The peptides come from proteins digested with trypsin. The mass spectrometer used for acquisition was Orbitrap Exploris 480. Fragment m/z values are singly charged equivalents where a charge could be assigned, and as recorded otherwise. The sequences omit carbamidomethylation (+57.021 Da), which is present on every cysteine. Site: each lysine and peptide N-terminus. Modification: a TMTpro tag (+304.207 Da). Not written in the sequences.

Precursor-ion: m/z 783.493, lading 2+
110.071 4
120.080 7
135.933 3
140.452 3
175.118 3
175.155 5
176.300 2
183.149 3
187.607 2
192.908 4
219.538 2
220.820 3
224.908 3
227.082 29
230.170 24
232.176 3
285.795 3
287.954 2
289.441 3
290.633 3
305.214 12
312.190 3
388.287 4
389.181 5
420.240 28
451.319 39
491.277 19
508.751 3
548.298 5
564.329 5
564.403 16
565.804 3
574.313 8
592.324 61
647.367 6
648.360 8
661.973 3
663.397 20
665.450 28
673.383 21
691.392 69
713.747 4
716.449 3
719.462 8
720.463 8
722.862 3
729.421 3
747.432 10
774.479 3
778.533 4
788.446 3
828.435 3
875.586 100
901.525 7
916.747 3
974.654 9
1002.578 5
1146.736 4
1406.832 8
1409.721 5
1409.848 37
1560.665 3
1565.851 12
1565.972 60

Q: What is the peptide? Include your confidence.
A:
1) DATVPLTLK (99%)

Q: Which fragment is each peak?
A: intact tag 305.214; int PLT 312.190; b1 420.240; y1 451.319; b2 491.277; a3 564.329; y2 564.403; b3-H2O 574.313; b3 592.324; a4 663.397; y3 665.450; b4-H2O 673.383; b4 691.392; p-H2O^2 774.479; y4 778.533; b5 788.446; y5 875.586; b6 901.525; y6 974.654; b7 1002.578; y8 1146.736; p 1565.972

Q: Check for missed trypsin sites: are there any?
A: Missed sites: 0.

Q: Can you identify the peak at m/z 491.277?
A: m/z 491.277 is due to b2, that is, the first 2 residues (DA), charge 1+.